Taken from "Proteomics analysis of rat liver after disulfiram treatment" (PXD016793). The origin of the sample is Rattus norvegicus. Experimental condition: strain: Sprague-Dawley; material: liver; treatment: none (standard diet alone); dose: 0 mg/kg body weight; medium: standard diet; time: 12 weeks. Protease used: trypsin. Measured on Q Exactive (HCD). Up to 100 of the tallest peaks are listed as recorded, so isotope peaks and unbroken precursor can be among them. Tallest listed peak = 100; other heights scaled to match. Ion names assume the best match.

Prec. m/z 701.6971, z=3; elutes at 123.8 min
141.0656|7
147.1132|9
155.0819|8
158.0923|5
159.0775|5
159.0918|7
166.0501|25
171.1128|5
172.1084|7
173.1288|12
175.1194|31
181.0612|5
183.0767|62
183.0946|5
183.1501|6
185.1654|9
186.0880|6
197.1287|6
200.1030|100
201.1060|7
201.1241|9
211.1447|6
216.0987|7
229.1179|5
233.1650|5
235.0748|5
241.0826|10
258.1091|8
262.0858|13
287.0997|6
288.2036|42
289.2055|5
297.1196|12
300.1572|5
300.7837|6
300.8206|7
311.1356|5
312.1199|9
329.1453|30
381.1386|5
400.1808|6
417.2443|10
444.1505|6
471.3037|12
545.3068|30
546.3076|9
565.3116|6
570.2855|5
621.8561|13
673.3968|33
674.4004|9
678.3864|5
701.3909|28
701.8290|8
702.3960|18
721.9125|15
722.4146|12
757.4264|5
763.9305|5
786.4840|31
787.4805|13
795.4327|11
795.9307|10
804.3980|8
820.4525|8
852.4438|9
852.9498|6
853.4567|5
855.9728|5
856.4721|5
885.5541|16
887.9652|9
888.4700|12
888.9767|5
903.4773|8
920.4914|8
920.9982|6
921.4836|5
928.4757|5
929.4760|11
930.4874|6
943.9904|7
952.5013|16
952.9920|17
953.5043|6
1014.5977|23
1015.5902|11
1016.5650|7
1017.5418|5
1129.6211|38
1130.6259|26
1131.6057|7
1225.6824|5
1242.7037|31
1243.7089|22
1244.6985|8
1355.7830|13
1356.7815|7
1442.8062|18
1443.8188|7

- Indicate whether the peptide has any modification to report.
  Yes, oxidation on M6.

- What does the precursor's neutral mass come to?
  Multiplying (m/z − 1.00728) by 3 gives a neutral mass of 2102.069 Da.

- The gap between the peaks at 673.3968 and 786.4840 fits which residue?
  The difference is 113.0872, which corresponds to leucine or isoleucine (L/I), residue mass 113.0841.

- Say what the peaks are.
  158.0923 is y1-NH3+; 172.1084 is a2+; 173.1288 is internal SL-CO; 175.1194 is y1+; 183.0767 is b2-NH3+; 186.0880 is internal AN; 200.1030 is b2+; 201.1060 is b2+ isotope; 201.1241 is internal SL; 229.1179 is internal LD; 235.0748 is internal M[Oxidation]S; 258.1091 is internal QE; 262.0858 is internal NM[Oxidation]; 288.2036 is y2+; 289.2055 is y2+ isotope; 311.1356 is b3-H2O+; 312.1199 is b3-NH3+; 329.1453 is b3+; 400.1808 is b4+; 417.2443 is y3+; 545.3068 is y4+; 546.3076 is y4+ isotope; 565.3116 is y9++; 621.8561 is y10++; 673.3968 is y5+; 674.4004 is y5+ isotope; 678.3864 is y11++; 721.9125 is y12++; 722.4146 is y12++ isotope; 786.4840 is y6+; 787.4805 is y6+ isotope; 795.4327 is y13++; 795.9307 is y13++ isotope; 820.4525 is y14-CH4SO++; 852.4438 is y14++; 852.9498 is y14++ isotope; 853.4567 is y14++ 2nd isotope; 855.9728 is y15-CH4SO++; 856.4721 is y15-CH4SO++ isotope; 885.5541 is y7+; 887.9652 is y15++; 888.4700 is y15++ isotope; 888.9767 is y15++ 2nd isotope; 920.4914 is y16-CH4SO++; 920.9982 is y16-CH4SO++ isotope; 943.9904 is y16-NH3++; 952.5013 is y16++; 1014.5977 is y8+; 1129.6211 is y9+; 1130.6259 is y9+ isotope; 1225.6824 is y10-NH3+; 1242.7037 is y10+; 1243.7089 is y10+ isotope; 1355.7830 is y11+; 1356.7815 is y11+ isotope; 1442.8062 is y12+; 1443.8188 is y12+ isotope

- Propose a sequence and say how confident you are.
  AQEANM[Oxidation]SLLDEVLKQEIR, firm, 99%

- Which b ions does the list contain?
  b2, b3 and b4.

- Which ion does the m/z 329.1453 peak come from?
  The ion observed at m/z 329.1453 is b3+. It represents the first 3 residues (AQE), charge 1+.

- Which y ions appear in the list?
  y1, y2, y3, y4, y5, y6, y7, y8, y9, y10, y11, y12, y13, y14, y15 and y16.